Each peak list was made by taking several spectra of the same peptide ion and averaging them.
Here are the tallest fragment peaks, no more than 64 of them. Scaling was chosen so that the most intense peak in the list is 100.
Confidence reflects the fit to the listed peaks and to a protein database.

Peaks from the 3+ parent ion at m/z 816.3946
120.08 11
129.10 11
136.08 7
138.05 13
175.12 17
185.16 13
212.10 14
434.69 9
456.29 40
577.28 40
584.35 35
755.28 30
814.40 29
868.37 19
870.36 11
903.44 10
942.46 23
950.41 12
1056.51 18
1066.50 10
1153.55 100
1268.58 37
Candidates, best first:
1) AMYQNM[Oxidation]LVVIDPNQDDQPALR (confidence 60%)
2) AM[Oxidation]YQNMLVVIDPNQDDQPALR (confidence 40%)
The fragments leave the site open.
Protein match: Universal stress protein E (uspE, P0AAC0)
Residues: 2-22
Species: Escherichia coli
Peak annotations (best match):
175.12  y1
456.29  y4
584.35  y5
814.40  y7
942.46  y8
1056.51  y9
1153.55  y10
577.28  y10++
1268.58  y11
755.28  b6
868.37  b7
1066.50  b9
903.44  b8-CH4SO
950.41  b8-NH3
212.10  int PN
136.08  Imm-Y

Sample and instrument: Sample origin: Escherichia coli. MS2 fragmentation method: HCD.